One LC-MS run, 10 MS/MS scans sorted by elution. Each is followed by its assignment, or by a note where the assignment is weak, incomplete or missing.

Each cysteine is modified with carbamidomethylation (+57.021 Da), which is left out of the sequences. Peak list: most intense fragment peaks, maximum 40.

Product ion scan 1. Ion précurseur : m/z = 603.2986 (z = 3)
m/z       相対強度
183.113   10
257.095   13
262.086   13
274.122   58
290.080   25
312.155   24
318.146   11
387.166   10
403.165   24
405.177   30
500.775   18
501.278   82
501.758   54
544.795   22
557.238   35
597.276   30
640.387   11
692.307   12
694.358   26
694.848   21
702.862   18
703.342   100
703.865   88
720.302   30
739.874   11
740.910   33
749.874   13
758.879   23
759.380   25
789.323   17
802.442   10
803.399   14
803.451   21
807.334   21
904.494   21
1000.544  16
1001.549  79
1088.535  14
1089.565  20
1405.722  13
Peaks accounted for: y7 (803.451)
Leading candidate: LEREYGCPCITGKPK
Estimated probability: 0.30
Runners-up: none of these (confidence 0.70)

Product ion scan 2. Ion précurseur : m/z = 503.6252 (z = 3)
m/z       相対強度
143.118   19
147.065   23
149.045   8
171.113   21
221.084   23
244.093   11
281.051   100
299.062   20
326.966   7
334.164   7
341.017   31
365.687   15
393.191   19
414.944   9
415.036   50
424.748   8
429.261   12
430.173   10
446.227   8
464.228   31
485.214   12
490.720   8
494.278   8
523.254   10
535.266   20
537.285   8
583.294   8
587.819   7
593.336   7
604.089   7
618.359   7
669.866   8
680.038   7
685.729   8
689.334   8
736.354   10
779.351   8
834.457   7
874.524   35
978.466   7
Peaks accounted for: nothing assigned
Leading candidate: not identified

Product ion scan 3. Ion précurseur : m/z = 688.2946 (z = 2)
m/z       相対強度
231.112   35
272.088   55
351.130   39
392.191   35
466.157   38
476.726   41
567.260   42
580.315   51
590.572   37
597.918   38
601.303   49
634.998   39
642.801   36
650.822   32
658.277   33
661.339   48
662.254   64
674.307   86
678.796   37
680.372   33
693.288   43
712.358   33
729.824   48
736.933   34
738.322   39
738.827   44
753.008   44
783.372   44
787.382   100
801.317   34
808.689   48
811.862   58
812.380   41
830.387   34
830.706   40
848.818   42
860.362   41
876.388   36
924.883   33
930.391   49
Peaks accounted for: y6 (674.307)
Leading candidate: DDDNELM(+15.99)TSGPR(+10.01)
Estimated probability: 0.30
Runners-up: none of these (confidence 0.70)

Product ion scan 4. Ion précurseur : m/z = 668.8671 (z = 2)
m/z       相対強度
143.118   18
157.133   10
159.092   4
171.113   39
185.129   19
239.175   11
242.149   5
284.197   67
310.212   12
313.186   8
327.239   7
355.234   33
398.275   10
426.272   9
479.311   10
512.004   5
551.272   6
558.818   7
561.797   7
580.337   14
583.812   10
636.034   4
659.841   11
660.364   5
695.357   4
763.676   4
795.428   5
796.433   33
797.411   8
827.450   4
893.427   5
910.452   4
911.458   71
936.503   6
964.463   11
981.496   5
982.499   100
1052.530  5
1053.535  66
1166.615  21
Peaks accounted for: y5 (479.311), y8 (796.433), y9 (911.458), y10 (982.499), y11 (1053.535), y12 (1166.615), y12^2 (583.812), b2 (171.113), b3 (284.197), b4 (355.234), b5 (426.272), a2 (143.118), a4 (327.239), a5 (398.275), LA-CO internal (157.133), LA internal (185.129)
Leading candidate: GILAADESTGSIAK(+4.03)
Estimated probability: 0.90
Chemical formula: C56H93[2H]4N15O22
Calculated monoisotopic mass: 1335.7184 Da
Protein's organism: Homo sapiens
Order not shown by the fragments: G1-I2, E7-T9, G10-K14

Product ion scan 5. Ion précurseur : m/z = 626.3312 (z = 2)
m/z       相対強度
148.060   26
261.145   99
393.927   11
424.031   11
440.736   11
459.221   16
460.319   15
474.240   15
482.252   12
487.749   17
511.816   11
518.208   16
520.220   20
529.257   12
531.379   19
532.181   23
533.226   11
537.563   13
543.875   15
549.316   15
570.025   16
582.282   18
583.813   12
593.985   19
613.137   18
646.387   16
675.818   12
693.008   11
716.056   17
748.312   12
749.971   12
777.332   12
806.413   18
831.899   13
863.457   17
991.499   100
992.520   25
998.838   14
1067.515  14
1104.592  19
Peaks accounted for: y1 (148.060), y2 (261.145), b5 (531.379), b8 (863.457), b10 (1104.592), b9-NH3^2 (487.749)
Leading candidate: K(+4.03)ITIADCGQLE
Estimated probability: 0.55
Runners-up: none of these (confidence 0.45)

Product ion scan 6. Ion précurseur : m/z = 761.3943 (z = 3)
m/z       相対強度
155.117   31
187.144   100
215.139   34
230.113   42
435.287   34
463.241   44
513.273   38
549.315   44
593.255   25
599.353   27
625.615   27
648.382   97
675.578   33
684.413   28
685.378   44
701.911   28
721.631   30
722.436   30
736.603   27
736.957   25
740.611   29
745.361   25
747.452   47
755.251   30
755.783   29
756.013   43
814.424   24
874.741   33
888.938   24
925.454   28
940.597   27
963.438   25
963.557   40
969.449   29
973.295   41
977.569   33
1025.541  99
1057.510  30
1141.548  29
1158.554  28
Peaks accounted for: y4 (435.287), y6 (685.378), y7 (814.424), y9 (1057.510), y10 (1158.554), b6 (549.315), b7 (648.382), b8 (747.452), b10 (1025.541), b10^2 (513.273), y8-NH3 (925.454)
Leading candidate: GAHGIIVVYDVTDQESYANVK(+4.03)
Estimated probability: 0.90
Chemical formula: C101H152[2H]4N26O34
Calculated monoisotopic mass: 2281.1528 Da
Protein's organism: Homo sapiens
Order not shown by the fragments: G1-I6, Y9-D10, D13-Q14, S16-Y17, A18-K21

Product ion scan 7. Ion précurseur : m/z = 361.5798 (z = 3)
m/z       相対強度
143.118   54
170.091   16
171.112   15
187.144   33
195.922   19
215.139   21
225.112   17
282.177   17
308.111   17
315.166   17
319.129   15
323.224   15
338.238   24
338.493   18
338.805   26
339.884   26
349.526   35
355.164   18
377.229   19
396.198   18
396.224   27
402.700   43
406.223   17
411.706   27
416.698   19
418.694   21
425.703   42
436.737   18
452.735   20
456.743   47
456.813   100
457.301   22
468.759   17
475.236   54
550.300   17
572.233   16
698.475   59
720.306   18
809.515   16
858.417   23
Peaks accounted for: nothing assigned
Leading candidate: unassigned

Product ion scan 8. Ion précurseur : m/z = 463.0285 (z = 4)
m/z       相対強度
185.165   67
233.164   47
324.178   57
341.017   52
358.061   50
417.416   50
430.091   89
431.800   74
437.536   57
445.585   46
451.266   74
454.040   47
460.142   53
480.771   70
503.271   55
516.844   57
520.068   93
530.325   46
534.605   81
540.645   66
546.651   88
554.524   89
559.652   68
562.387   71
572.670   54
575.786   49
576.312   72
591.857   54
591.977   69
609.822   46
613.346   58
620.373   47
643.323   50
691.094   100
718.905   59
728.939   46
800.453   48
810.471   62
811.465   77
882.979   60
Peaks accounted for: nothing assigned
Leading candidate: unidentified

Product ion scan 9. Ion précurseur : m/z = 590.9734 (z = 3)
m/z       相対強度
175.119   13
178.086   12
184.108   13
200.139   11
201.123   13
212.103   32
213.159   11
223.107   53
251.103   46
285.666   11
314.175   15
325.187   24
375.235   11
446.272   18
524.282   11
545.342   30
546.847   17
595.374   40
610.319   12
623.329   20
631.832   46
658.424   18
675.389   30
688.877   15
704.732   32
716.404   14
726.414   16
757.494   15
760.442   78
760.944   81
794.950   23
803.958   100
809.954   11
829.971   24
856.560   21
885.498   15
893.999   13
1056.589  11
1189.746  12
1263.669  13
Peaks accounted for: b7-NH3 (610.319)
Leading candidate: NVVLSGGSTM(+15.99)FR(+6.02)DFGR(+6.02)
Estimated probability: 0.40
Runners-up: none of these (confidence 0.60)

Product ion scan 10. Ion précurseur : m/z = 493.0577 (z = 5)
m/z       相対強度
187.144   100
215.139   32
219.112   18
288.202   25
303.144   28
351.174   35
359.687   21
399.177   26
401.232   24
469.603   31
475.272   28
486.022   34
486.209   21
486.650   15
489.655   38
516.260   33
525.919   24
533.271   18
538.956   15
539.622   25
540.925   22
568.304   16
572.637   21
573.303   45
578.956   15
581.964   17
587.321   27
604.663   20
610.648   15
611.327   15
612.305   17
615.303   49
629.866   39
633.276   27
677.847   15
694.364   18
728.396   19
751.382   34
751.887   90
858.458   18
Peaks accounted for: y3 (401.232), y4 (516.260), y12^2 (694.364), y13^2 (751.382), y14^3 (538.956), y15^2 (858.458), y15^3 (572.637), b3 (399.177), b5 (633.276), b14^3 (540.925), parent-NH3^5 (489.655), NHFS internal (486.209)
Leading candidate: FNHFSLTLNTNHGHILVDYSK(+4.03)
Estimated probability: 0.90
Chemical formula: C112H161[2H]4N31O32
Calculated monoisotopic mass: 2460.2488 Da
Protein's organism: Homo sapiens
Order not shown by the fragments: F1-H3, F4-S5, T10-H14, I15-V17, Y19-K21

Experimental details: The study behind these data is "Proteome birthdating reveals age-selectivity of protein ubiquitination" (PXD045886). Organism of origin: Homo sapiens. The study develops proteome birthdating, which barcodes proteins by their time of synthesis with NeuCode isotopic lysine labels, to measure turnover and the age distribution of ubiquitinated proteins in human cells. These two runs are vehicle (DMSO) treated replicates. Conditions of this sample: treatment: vehicle (DMSO). Peptides were generated by digestion with trypsin. Fragment spectra were generated by HCD and measured on Orbitrap Fusion Lumos.